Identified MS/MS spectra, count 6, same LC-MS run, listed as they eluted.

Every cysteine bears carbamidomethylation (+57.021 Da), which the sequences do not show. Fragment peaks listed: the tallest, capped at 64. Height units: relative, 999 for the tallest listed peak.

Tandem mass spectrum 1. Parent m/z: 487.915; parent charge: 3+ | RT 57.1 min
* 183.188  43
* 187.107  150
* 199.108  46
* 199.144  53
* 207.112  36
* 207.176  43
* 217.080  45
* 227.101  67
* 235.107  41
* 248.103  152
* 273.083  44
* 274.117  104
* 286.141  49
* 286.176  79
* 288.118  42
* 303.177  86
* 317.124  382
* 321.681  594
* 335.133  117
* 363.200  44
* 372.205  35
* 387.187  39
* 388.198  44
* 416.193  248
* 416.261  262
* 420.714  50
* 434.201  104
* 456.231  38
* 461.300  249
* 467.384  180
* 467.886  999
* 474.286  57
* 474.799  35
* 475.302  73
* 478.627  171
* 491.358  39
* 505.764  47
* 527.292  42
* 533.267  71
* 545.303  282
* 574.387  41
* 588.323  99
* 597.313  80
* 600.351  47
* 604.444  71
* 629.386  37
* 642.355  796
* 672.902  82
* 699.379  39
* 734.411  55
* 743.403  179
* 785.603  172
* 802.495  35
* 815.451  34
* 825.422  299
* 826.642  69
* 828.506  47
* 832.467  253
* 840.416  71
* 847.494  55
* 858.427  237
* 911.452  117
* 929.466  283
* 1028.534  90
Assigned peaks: 303.18 y2 +QR | 416.26 y3 +L | 545.30 y4 +E | 642.36 y5 +P | 321.68 y5 2+ | 743.40 y6 +T | 372.21 y6 2+ | 858.43 y7 +D | 929.47 y8 +A | 1028.53 y9 +V | 248.10 b2 +[Carbamyl]-GF | 335.13 b3 +S | 434.20 b4 +V | 533.27 b5 +V | 527.29 y4-H2O | 363.20 y6-H2O 2+ | 840.42 y7-H2O | 420.71 y7-H2O 2+ | 911.45 y8-H2O | 456.23 y8-H2O 2+ | 505.76 y9-H2O 2+ | 317.12 b3-H2O | 416.19 b4-H2O | 187.11 int. SV | 199.11 int. TP | 199.14 int. VV | 207.11 int. FS-CO | 217.08 int. DT | 227.10 int. PE | 235.11 int. FS | 286.14 int. VAD | 286.18 int. SVV | 288.12 int. ADT | 387.19 int. VADT
Match: [Carbamyl]-GFSVVADTPELQR, probability 0.99
Calculated mass: 1460.7260 Da
Protein match: LIM and SH3 domain protein 1 (LASP1, Q14847)
Protein's organism: Homo sapiens
Observed mass: 1460.723 Da

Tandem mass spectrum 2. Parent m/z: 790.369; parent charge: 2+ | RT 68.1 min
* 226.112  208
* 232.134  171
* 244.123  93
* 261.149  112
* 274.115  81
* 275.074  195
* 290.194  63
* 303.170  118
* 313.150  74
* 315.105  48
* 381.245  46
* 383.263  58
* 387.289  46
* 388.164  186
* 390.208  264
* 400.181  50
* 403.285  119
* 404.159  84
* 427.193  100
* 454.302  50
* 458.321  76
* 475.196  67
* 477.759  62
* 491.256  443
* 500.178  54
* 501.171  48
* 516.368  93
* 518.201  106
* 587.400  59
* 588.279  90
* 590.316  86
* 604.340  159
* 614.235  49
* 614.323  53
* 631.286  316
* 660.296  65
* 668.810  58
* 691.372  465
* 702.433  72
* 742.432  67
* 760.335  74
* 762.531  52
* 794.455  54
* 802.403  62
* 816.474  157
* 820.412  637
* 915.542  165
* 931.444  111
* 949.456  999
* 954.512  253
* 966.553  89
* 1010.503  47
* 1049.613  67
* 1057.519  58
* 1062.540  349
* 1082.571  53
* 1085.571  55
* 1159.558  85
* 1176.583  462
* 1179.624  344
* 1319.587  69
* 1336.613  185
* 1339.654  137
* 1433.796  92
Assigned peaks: 390.21 y4 | 491.26 y5 +T | 604.34 y6 +I | 691.37 y7 +S | 820.41 y8 +E | 949.46 y9 +E | 1062.54 y10 +L | 1176.58 y11 +N | 1336.61 y12 +C | 668.81 y12 2+ | 404.16 b3 +[Carbamyl]-SLC | 518.20 b4 +N | 631.29 b5 +L | 760.34 b6 +E | 802.40 y8-H2O | 931.44 y9-H2O | 1159.56 y11-NH3 | 1319.59 y12-NH3 | 660.30 y12-NH3 2+ | 501.17 b4-NH3 | 388.16 int. LCN
Match: [Carbamyl]-SLCNLEESITSAGR, probability 0.99
Calculated mass: 1578.7308 Da
Protein match: Protein FAM98B (FAM98B, Q52LJ0)
Protein's organism: Homo sapiens
Observed mass: 1578.723 Da

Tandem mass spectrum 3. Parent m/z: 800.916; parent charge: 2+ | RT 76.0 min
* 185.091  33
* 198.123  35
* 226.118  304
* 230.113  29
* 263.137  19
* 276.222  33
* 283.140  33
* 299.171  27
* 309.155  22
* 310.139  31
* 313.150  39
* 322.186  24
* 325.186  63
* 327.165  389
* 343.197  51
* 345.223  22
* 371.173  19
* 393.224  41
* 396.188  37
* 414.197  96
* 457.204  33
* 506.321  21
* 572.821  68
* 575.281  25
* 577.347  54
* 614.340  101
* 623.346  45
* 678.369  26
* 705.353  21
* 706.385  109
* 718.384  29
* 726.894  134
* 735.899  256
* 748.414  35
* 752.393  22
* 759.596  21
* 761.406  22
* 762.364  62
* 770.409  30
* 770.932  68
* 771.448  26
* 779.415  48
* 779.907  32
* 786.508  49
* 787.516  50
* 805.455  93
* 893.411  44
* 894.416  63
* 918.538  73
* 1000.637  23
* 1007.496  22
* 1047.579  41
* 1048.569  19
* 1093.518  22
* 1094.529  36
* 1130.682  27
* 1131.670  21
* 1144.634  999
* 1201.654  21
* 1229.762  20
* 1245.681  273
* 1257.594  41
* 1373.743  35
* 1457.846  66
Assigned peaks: 322.19 y2 +FR | 393.22 y3 +A | 577.35 y5 +AL | 706.39 y6 +E | 805.46 y7 +V | 918.54 y8 +L | 1047.58 y9 +E | 1144.63 y10 +P | 572.82 y10 2+ | 1245.68 y11 +T | 623.35 y11 2+ | 1373.74 y12 +Q | 735.90 y13 2+ +P | 457.20 b4 | 614.34 y11-H2O 2+ | 678.37 y12-H2O 2+ | 726.89 y13-H2O 2+ | 198.12 int. PQ-CO | 226.12 int. PQ | 230.11 int. QT | 309.16 int. PQT-H2O | 327.17 int. PQT
Match: [Carbamyl]-SPQTPELVEALAFR, probability 0.99
Calculated mass: 1599.8257 Da
Protein match: Constitutive coactivator of PPAR-gamma-like protein 1 (FAM120A, Q9NZB2)
Protein's organism: Homo sapiens
Observed mass: 1599.817 Da

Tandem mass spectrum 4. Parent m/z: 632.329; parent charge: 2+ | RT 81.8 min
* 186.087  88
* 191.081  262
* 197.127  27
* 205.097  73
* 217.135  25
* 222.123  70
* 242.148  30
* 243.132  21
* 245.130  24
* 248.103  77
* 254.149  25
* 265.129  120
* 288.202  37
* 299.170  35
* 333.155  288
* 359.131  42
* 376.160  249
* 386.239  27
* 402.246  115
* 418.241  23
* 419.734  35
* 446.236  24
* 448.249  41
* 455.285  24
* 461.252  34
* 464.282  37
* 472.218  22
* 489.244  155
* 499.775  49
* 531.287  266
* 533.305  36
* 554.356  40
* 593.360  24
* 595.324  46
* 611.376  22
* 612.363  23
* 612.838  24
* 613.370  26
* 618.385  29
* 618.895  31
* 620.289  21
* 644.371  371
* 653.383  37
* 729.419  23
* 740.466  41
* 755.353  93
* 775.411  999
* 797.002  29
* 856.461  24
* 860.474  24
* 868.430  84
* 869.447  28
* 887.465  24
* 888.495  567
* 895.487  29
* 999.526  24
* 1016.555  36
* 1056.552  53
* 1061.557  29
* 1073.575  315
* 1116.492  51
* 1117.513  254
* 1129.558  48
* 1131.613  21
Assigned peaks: 288.20 y2 +LR | 402.25 y3 +N | 531.29 y4 +E | 644.37 y5 +I | 775.41 y6 +M | 888.50 y7 +I | 1016.56 y8 +Q | 1073.58 y9 +G | 191.08 b1 +[Carbamyl]-F | 248.10 b2 +G | 376.16 b3 +Q | 489.24 b4 +I | 620.29 b5 +M | 999.53 y8-NH3 | 499.78 y8-H2O 2+ | 1056.55 y9-NH3 | 359.13 b3-NH3 | 472.22 b4-NH3 | 461.25 a4 | 186.09 int. GQ | 217.14 int. IM-CO | 242.15 int. QI | 243.13 int. IE | 245.13 int. IM | 299.17 int. GQI
Match: [Carbamyl]-FGQIMIENLR, probability 0.99
Calculated mass: 1262.6441 Da
Protein match: Leucine carboxyl methyltransferase 1 (LCMT1, Q9UIC8)
Protein's organism: Homo sapiens
Observed mass: 1262.643 Da

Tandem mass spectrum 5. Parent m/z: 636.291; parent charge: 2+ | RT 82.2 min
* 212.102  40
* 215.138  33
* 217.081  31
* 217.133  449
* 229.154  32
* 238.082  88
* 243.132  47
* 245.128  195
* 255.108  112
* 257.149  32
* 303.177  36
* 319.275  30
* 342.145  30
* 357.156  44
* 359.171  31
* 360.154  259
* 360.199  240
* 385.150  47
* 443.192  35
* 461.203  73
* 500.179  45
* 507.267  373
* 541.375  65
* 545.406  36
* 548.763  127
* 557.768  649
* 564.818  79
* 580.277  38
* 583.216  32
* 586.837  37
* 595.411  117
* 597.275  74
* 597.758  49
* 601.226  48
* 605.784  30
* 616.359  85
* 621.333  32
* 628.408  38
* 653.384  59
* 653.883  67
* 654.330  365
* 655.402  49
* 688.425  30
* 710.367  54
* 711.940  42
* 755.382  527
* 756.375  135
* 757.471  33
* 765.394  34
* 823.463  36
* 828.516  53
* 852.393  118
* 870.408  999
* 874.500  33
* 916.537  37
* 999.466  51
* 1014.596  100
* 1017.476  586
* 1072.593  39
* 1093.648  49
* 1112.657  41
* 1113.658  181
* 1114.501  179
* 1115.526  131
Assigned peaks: 303.18 y2 +QR | 360.20 y3 +G | 507.27 y4 +F | 654.33 y5 +F | 755.38 y6 +T | 870.41 y7 +D | 1017.48 y8 +F | 557.77 y9 2+ +P | 255.11 b2 +[Carbamyl]-NP | 852.39 y7-H2O | 999.47 y8-H2O | 548.76 y9-H2O 2+ | 238.08 b2-NH3 | 385.15 b3-NH3 | 500.18 b4-NH3 | 601.23 b5-NH3 | 217.08 int. DT | 217.13 int. PF-CO | 245.13 int. PF | 360.15 int. PFD | 461.20 int. PFDT
Match: [Carbamyl]-NPFDTFFGQR, probability 0.99
Calculated mass: 1270.5731 Da
Protein match: DnaJ homolog subfamily B member 1 (DNAJB1, P25685)
Protein's organism: Homo sapiens
Observed mass: 1270.567 Da

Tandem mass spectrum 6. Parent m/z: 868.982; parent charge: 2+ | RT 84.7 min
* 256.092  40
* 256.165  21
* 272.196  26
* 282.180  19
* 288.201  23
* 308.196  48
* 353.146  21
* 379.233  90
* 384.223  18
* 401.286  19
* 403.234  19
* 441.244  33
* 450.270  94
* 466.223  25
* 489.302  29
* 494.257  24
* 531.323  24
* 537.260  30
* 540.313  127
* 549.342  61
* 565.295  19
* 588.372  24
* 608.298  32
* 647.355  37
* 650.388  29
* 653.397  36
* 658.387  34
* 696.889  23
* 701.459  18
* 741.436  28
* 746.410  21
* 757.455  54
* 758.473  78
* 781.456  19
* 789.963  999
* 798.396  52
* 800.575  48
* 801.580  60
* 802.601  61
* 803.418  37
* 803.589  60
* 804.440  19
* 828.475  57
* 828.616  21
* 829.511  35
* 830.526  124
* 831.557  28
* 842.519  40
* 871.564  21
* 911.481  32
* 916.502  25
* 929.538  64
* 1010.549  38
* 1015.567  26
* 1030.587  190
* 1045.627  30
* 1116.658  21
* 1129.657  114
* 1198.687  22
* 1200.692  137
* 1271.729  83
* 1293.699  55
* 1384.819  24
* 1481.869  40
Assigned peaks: 288.20 y2 +LR | 401.29 y3 +L | 658.39 y5 +QE | 757.46 y6 +V | 929.54 y8 +TA | 1030.59 y9 +T | 1129.66 y10 +V | 1200.69 y11 +A | 1271.73 y12 +A | 1384.82 y13 +L | 1481.87 y14 +P | 741.44 y14 2+ | 789.96 y15 2+ +P | 256.09 b2 +[Carbamyl]-DP | 353.15 b3 +P | 466.22 b4 +L | 537.26 b5 +A | 608.30 b6 +A | 781.46 y15-NH3 2+ | 256.17 int. LAA | 282.18 int. PLA | 308.20 int. PPL | 379.23 int. PPLA | 450.27 int. PPLAA | 549.34 int. PPLAAV
Match: [Carbamyl]-DPPLAAVTTAVQELLR, probability 0.99
Calculated mass: 1735.9468 Da
Protein match: Superkiller complex protein 2 (SKIC2, Q15477)
Protein's organism: Homo sapiens
Observed mass: 1735.949 Da

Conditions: The sample analysed here came from Homo sapiens. Recorded for this sample: strain: BT-474; material: cultured breast cancer cells; extract: full proteome, hydrophilic strong anion exchange fractionation; fraction: 8. Digestion of the proteins employed trypsin. Fragmentation used: HCD.